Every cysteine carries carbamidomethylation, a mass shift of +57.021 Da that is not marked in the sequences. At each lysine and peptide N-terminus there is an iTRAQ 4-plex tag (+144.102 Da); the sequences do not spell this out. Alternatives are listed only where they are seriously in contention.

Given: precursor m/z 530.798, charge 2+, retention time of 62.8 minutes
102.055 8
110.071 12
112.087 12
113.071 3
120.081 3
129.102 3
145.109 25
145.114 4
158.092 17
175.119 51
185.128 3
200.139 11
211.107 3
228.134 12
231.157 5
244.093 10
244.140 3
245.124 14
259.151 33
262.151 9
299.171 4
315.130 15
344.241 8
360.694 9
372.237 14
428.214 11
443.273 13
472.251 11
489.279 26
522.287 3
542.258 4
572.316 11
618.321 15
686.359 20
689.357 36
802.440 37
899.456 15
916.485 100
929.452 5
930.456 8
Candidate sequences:
1. NLAENISR, probability 0.99
Modified residues: only the fixed ones
Molecular formula: C41[13C]3H77N14[15N]O15
Monoisotopic mass: 1059.5795 Da
Intensity explained: 72%
Bond coverage: 7 of 7
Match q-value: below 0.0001
Order not fixed by the main ion series: none
Interpreted peaks: 175.119 = y1, 262.151 = y2, 489.279 = y4, 618.321 = y5, 689.357 = y6, 802.440 = y7, 259.151 = b1, 372.237 = b2, 443.273 = b3, 572.316 = b4, 686.359 = b5, 158.092 = y1-NH3, 244.140 = y2-H2O, 245.124 = y2-NH3, 472.251 = y4-NH3, 231.157 = a1, 344.241 = a2, 522.287 = precursor-NH3++, 185.128 = internal LA, 200.139 = internal NI-CO, 228.134 = internal NI, 244.093 = internal EN, 315.130 = internal AEN, 428.214 = internal LAEN, 102.055 = imm. E, 112.087 = imm. R-NH3, 145.109 = whole tag

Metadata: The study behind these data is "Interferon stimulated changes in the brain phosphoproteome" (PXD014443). Taxon: Mus musculus. Experimental condition: material: primary astrocytes; extract: singly phosphorylated peptides; fraction: 2. Digestion enzyme: trypsin. The mass spectrometer was Q Exactive.